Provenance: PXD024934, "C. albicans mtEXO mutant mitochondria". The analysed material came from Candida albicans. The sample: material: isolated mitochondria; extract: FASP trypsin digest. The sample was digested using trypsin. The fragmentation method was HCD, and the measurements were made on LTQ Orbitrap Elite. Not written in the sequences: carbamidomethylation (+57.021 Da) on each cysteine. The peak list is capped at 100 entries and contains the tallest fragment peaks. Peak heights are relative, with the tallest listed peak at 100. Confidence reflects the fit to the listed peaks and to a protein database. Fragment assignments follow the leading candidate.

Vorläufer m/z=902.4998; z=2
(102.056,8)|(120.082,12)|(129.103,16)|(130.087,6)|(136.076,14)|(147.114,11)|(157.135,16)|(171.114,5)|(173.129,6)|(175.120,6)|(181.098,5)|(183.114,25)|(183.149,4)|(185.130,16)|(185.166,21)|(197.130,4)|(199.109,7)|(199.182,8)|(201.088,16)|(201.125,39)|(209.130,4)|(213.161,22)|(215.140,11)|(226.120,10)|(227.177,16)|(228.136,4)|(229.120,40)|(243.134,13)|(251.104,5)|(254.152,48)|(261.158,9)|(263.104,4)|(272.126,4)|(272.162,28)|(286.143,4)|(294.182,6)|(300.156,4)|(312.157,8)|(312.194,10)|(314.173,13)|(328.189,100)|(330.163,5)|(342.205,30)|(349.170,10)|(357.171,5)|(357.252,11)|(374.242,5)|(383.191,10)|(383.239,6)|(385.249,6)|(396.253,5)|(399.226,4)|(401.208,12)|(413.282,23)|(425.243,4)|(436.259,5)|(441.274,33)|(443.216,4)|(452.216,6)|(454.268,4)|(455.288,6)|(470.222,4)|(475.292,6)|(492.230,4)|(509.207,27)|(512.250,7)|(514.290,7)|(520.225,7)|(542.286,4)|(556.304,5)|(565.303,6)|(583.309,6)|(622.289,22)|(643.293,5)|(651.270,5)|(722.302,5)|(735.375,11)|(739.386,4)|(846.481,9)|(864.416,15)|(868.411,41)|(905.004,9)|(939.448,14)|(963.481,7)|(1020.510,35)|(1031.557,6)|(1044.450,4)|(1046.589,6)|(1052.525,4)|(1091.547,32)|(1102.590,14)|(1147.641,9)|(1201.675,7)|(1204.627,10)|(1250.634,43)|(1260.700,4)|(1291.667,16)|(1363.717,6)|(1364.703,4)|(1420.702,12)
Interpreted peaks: 147.114 = y1 +K, 512.250 = y4 +YMA, 643.293 = y5 +M, 868.411 = y8 +PGA, 939.448 = y9 +A, 470.222 = y9++, 1052.525 = y10 +L, 1250.634 = y12 +PT, 1363.717 = y13 +L, 213.161 = b2 +LV, 328.189 = b3 +D, 441.274 = b4 +I, 129.103 = y1-H2O, 130.087 = y1-NH3, 201.125 = y2-NH3, 185.166 = a2, 226.120 = int APG, 294.182 = int LPT-H2O, 312.194 = int LPT, 342.205 = int DIL, 520.225 = int PGAMY, 651.270 = int PGAMYM, 136.076 = imm. Y
Hits:
  LVDILPTLAPGAMYMAK, probability 99%
Mods: none; Formula: C83H138N18O22S2; Calculated monoisotopic mass: 1802.9675 Da; Mass error: +9.7 ppm; Intensity explained: 36%; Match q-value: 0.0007; Protein match: Mitochondrial transcription factor 1 (CAALFM_C202120WA, Q5ALP7); Stretches of unproven order: L1-V2, P6-T7, P10-A12, Y14-A16